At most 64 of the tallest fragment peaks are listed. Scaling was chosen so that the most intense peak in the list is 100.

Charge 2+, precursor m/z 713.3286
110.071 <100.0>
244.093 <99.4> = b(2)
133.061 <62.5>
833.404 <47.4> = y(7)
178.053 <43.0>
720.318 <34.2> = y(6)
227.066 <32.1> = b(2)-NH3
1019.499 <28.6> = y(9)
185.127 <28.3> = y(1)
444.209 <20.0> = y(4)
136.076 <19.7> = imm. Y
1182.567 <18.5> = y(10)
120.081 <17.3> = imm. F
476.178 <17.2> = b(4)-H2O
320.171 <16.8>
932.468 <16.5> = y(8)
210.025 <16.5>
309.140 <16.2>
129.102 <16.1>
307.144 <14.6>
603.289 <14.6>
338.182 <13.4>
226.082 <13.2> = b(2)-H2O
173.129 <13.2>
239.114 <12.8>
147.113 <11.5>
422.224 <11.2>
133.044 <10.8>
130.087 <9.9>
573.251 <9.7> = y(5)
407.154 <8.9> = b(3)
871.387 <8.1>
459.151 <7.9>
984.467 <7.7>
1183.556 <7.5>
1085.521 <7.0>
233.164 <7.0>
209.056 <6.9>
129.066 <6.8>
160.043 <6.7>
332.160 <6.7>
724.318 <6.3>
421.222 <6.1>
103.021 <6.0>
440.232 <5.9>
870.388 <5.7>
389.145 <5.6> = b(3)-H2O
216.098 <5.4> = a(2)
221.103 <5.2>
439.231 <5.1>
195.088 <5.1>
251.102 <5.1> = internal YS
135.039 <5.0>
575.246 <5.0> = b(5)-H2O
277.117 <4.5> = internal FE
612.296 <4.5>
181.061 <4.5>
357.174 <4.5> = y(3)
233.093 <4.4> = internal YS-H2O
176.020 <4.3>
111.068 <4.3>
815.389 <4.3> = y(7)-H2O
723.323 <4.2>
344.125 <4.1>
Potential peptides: {"DQYSVIFESGDR(+10)": "99%"}
Modified residues: a heavy SILAC label on R12
Formula: C55[13C]6H90N12[15N]4O23
Matched intensity: 46%
Cleavages seen: 9 of 11
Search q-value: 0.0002
Source protein: Eukaryotic translation initiation factor 3 subunit B (EIF3B, P55884)
Location: 304-315
Observed mass: 1424.643 Da
Residues the ladder does not order: D1-Q2, G10-D11

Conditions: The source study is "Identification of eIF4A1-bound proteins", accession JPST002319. The sample derives from Homo sapiens. SILAC labelling (light naive, heavy SBP-eIF4A1); streptavidin pulldown from lysates; pulldowns pooled; LC-MS/MS on Q Exactive. Peptides were produced with trypsin as the protease. The measurements were made on Q Exactive.